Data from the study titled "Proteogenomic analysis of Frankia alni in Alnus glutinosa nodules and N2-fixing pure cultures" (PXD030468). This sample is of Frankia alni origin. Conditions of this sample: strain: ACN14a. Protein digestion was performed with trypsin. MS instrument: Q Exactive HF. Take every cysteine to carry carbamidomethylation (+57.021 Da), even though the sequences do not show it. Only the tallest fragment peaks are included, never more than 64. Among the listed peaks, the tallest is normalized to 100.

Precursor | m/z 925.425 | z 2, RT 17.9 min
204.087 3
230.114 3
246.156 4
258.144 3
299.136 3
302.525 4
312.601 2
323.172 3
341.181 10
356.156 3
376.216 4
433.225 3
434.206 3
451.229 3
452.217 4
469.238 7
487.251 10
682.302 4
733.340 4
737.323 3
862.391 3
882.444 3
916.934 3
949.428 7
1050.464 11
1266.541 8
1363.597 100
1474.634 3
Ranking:
  LGSTQPSETSEQTEEAR	99%
Modified residues: none; Formula: C73H120N22O34; Monoisotopic mass: 1848.8337 Da; Share of listed intensity explained: 82%; Backbone bonds with an ion: 8 of 16; Taxon: Frankia alni; Precursor neutral mass: 1848.835 Da
Annotated peaks:
230.114 TQ internal
246.156 y2+
258.144 b3+
341.181 b4-H2O+
469.238 b5-H2O+
487.251 b5+
682.302 y12++
733.340 y6+
737.323 y13-H2O++
862.391 y7+
949.428 y8+
1050.464 y9+
1266.541 y11+
1363.597 y12+
1474.634 y13-NH3+